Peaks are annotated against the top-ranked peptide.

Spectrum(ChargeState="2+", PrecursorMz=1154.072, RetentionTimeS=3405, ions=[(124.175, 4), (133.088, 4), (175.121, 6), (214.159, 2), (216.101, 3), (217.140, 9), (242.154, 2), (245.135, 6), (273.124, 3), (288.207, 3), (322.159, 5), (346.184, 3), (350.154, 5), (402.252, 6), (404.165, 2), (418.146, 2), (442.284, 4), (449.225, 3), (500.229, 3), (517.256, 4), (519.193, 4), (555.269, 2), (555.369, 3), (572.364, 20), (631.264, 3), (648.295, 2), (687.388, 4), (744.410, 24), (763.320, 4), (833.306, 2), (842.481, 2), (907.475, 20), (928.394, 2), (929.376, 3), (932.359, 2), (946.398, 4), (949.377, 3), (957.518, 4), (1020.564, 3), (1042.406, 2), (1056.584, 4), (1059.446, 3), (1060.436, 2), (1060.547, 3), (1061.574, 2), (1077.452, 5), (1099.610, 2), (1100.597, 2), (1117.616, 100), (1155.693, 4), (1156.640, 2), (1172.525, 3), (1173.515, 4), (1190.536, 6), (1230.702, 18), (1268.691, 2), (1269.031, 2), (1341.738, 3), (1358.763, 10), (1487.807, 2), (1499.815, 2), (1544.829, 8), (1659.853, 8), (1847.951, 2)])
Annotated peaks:
- 175.121: y1 +R
- 288.207: y2 +I
- 402.252: y3 +N
- 572.364: y5 +GL
- 687.388: y6 +D
- 744.410: y7 +G
- 907.475: y8 +Y
- 1020.564: y9 +I
- 1117.616: y10 +P
- 1230.702: y11 +L
- 1358.763: y12 +Q
- 1487.807: y13 +E
- 1544.829: y14 +G
- 1659.853: y15 +D
- 245.135: b2 +MI
- 346.184: b3 +T
- 517.256: b5 +NG
- 648.295: b6 +M
- 763.320: b7 +D
- 1077.452: b10 +GEQ
- 1190.536: b11 +L
- 1099.610: y10-H2O
- 1100.597: y10-NH3
- 1341.738: y12-NH3
- 500.229: b5-NH3
- 631.264: b6-NH3
- 932.359: b9-NH3
- 1059.446: b10-H2O
- 1172.525: b11-H2O
- 1173.515: b11-NH3
- 217.140: a2
- 214.159: QL-CO internal
- 216.101: TN internal
- 242.154: QL internal
- 273.124: TNG internal
- 404.165: TNGM internal
- 418.146: NGMD internal
First choice: MITNGMDGEQLPIYGDGLNIR (99%)
Modified residues: none
Elemental formula: C98H159N27O33S2
Theoretical neutral mass: 2306.1035 Da
Organism: Carnobacterium divergens
Neutral mass: 2306.129 Da

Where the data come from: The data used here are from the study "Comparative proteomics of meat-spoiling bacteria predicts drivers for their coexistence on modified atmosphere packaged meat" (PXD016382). Conditions of this sample: material: bacterial cells; medium: meat simulation medium; time: exponential growth phase. Protease: trypsin. Tandem mass spectra were obtained on Q Exactive HF-X by means of HCD fragmentation.